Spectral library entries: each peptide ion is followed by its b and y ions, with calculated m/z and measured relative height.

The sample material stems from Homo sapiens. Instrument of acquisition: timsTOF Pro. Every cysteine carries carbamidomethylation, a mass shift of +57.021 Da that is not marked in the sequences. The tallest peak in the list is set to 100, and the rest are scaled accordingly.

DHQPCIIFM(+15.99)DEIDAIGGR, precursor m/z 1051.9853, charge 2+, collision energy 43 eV
1239.5674   46% "y11"
1092.4990   38% "y10"
945.4636   45% "y9"
588.3100   68% "y6"
473.2831   57% "y5"
402.2459   50% "y4"
381.1517   53% "b3"
289.1619   86% "y3"
253.0931   100% "b2"

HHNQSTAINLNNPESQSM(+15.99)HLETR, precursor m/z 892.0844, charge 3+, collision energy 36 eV
1344.6404   38% "b12"
1330.6056   16% "y11"
1230.5974   53% "b11"
1200.5641   39% "y21++"
1200.0433   41% "b21++"
1135.5220   59% "b20++"
1079.5133   41% "y19++"
1017.4782   38% "y8"
1003.4704   28% "b9"
949.9549   35% "y16++"
936.9328   33% "b17++"
893.4168   100% "b16++"
893.4128   84% "y15++"
889.4275   44% "b8"
889.4196   19% "y7"
802.3876   20% "y6"
785.8715   34% "b14++"
779.8494   9% "y13++"
776.3434   30% "b7"
722.8279   50% "y12++"
721.3502   37% "b13++"
705.3063   31% "b6"
672.8238   42% "b12++"
665.8065   59% "y11++"
655.3522   23% "y5"
615.8024   45% "b11++"
604.2586   8% "b5"
558.7809   39% "b10++"
518.2933   49% "y4"
517.2266   65% "b4"
502.2389   35% "b9++"
445.2134   66% "y7++"
405.2092   48% "y3"
389.1680   49% "b3"
276.1666   37% "y2"
275.1251   69% "b2"

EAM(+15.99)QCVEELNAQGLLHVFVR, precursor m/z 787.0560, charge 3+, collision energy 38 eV
1495.8380   33% "y13"
1253.7113   38% "y11"
1139.6683   26% "y10"
1106.4492   29% "b9"
1080.0404   49% "y18++"
1068.6312   19% "y9"
1006.5228   63% "y17++"
993.3652   24% "b8"
942.4935   30% "y16++"
940.5727   38% "y8"
883.5512   32% "y7"
864.3226   7% "b7"
862.4781   56% "y15++"
812.9439   47% "y14++"
770.4672   65% "y6"
748.4226   38% "y13++"
683.9013   30% "y12++"
657.3831   50% "y5"
636.2116   16% "b5"
627.3593   100% "y11++"
570.3378   54% "y10++"
534.8193   25% "y9++"
520.3242   53% "y4"
476.1810   25% "b4"
470.7900   78% "y8++"
442.2793   62% "y7++"
421.2558   62% "y3"
385.7372   42% "y6++"
348.1224   45% "b3"
329.1952   64% "y5++"
274.1874   44% "y2"

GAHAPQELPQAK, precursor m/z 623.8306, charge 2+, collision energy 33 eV
1100.5483   40% "b11"
1029.5112   6% "b10"
981.5364   40% "y9"
910.4993   56% "y8"
901.4526   27% "b9"
813.4465   40% "y7"
804.3999   28% "b8"
691.3158   17% "b7"
685.3879   12% "y6"
556.3453   46% "y5"
443.2613   100% "y4"
434.2146   35% "b5"
346.2085   17% "y3"
337.1619   92% "b4"
266.1248   69% "b3"
218.1499   25% "y2"

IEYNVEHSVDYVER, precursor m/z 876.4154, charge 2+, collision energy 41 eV
1349.6008   30% "b11"
1346.6335   35% "y11"
1232.5906   61% "y10"
1186.5375   29% "b10"
1133.5222   55% "y9"
1004.4796   71% "y8"
972.4421   52% "b8"
885.4101   9% "b7"
867.4207   100% "y7"
780.3887   10% "y6"
748.3512   44% "b6"
681.3203   48% "y5"
619.3086   65% "b5"
566.2933   97% "y4"
520.2402   71% "b4"
406.1973   43% "b3"
403.2299   33% "y3"
243.1339   69% "b2"

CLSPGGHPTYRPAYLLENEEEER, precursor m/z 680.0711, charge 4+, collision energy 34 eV
1179.0615   27% "y20++"
1160.5430   13% "y9"
1130.5350   42% "y19++"
1078.5151   25% "b19++"
1073.5137   12% "y17++"
1047.4589   23% "y8"
1004.9842   100% "y16++"
956.9724   31% "b17++"
956.4578   35% "y15++"
934.3748   36% "y7"
905.9340   28% "y14++"
892.4510   20% "b16++"
835.9090   32% "b15++"
806.3614   6% "b8"
805.3323   41% "y6"
779.3670   21% "b14++"
746.3517   32% "y12++"
709.3086   15% "b7"
691.2893   30% "y5"
572.2497   26% "b6"
562.2467   30% "y4"
458.2068   42% "b4"
433.2041   22% "y3"
361.1540   35% "b3"
304.1616   28% "y2"
274.1220   38% "b2"

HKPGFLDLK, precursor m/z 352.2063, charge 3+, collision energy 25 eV
635.3763   46% "y5"
567.3038   31% "b5"
488.3079   36% "y4"
420.2354   18% "b4"
375.2238   70% "y3"
284.1555   64% "b5++"
266.1612   18% "b2"
260.1969   39% "y2"
244.6576   100% "y4++"

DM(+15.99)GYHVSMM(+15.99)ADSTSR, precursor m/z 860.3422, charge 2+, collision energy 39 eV
1237.5300   25% "y11"
1001.4026   94% "y9"
636.2947   22% "y6"
620.2133   100% "b5"
483.1544   76% "b4"
450.2307   84% "y4"

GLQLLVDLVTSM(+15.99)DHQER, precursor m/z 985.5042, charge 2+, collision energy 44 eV
1346.6005   6% "y11"
1118.4895   6% "y9"
1019.4211   34% "y8"
951.5873   6% "b9"
918.3734   31% "y7"
852.5189   26% "b8"
831.3414   35% "y6"
739.4349   26% "b7"
624.4079   15% "b6"
569.2791   41% "y4"
525.3395   100% "b5"
432.2201   33% "y3"
412.2554   51% "b4"
304.1616   53% "y2"
299.1714   43% "b3"

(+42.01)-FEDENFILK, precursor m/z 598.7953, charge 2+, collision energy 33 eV
1007.5044   39% "y8"
878.4618   100% "y7"
824.3098   34% "b6"
763.4349   37% "y6"
677.2413   34% "b5"
634.3923   24% "y5"
563.1984   31% "b4"
520.3494   51% "y4"
434.1558   26% "b3"
373.2809   47% "y3"
319.1288   34% "b2"
260.1969   32% "y2"

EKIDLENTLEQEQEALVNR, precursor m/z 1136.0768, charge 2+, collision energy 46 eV
1543.7711   100% "y13"
1442.7009   54% "b12"
1215.5964   23% "y10"
1086.5538   67% "y9"
958.4952   62% "y8"
842.4254   64% "b7"
728.3825   62% "b6"
701.3940   89% "y6"
572.3515   76% "y5"
501.3144   15% "y4"
486.2558   53% "b4"
388.2303   82% "y3"
371.2289   63% "b3"
258.1448   49% "b2"